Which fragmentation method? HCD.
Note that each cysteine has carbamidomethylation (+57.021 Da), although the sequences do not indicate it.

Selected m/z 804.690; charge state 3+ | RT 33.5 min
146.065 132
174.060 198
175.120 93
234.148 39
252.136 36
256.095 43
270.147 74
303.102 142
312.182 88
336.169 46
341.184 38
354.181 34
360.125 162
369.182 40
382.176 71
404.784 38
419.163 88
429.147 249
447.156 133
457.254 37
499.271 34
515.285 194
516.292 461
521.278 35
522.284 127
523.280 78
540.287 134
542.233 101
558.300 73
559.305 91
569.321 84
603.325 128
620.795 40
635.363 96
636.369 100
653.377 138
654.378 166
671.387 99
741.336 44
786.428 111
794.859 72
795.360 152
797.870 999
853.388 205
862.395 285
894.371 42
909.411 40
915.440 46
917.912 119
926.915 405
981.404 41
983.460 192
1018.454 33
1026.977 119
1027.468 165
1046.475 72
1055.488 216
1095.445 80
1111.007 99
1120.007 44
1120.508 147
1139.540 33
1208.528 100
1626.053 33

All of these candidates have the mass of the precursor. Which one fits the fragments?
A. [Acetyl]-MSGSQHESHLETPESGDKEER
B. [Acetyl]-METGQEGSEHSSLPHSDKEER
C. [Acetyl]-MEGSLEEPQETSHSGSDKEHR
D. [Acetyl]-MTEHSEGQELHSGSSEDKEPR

Answer: C ([Acetyl]-MEGSLEEPQETSHSGSDKEHR).

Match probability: 99%
Interpreted peaks: 175.120 y1 | 312.182 y2 | 569.321 y4 | 915.440 y8 | 1139.540 y10 | 620.795 y11^2 | 797.870 y14^2 | 862.395 y15^2 | 926.915 y16^2 | 983.460 y17^2 | 1026.977 y18^2 | 1055.488 y19^2 | 1120.007 y20^2 | 174.060 b1 | 303.102 b2 | 360.125 b3 | 447.156 b4 | 853.388 y15-H2O^2 | 917.912 y16-H2O^2 | 1018.454 y18-NH3^2 | 1046.475 y19-H2O^2 | 1111.007 y20-H2O^2 | 429.147 b4-H2O | 542.233 b5-H2O | 146.065 a1 | 419.163 a4